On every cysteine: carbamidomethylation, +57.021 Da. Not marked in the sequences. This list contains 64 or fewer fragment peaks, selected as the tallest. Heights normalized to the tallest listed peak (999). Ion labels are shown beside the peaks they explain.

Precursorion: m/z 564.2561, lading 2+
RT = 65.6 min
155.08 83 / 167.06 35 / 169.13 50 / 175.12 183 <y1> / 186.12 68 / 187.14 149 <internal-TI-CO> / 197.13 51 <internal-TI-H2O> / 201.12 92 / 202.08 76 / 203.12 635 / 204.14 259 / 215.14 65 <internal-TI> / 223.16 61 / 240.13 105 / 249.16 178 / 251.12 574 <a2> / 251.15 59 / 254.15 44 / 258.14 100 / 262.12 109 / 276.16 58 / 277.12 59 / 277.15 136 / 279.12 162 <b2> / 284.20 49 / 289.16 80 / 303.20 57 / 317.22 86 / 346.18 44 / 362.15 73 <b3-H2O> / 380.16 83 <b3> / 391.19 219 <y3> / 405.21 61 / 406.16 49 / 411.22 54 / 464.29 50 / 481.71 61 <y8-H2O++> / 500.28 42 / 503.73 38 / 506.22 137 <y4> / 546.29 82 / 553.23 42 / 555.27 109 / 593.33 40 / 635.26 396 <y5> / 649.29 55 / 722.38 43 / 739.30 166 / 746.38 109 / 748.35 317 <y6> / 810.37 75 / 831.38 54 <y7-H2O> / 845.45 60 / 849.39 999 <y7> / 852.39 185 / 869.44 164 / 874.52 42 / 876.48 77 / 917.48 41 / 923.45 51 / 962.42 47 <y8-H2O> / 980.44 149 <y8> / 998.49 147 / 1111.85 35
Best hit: FMTIEDSER - 0.99
Bonds covered: 7 of 8
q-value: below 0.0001
Protein match: Periplasmic serine protease (aq_814, O66996)
Species: Aquifex aeolicus
Measured neutral mass: 1126.498 Da
Order not shown by the fragments: S7-E8
Probable second peptide in the scan: KEFEEFIGK, 2+, precursor 563.79. Ions: y2 204.14, b2 258.14, y3 317.22, b3 405.21, y4 464.29, y5 593.33, y6 722.38, b6 810.37, y7 869.44, b7 923.45, y8 998.49

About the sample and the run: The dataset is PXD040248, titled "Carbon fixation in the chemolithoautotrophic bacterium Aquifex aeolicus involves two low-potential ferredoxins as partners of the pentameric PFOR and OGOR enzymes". The sample was taken from Aquifex aeolicus. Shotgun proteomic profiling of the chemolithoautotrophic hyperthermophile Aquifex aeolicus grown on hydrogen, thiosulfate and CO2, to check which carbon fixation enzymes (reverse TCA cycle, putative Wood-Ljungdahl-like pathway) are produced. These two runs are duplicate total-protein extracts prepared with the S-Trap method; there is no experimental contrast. Sample details: strain: VF5; material: cells; medium: SME mineral medium with thiosulfate under H2/CO2; time: late exponential phase; extract: total protein extract (5% SDS), S-Trap digestion. Enzymatic digestion was performed using trypsin. Mass spectrometer Q Exactive, fragmentation HCD.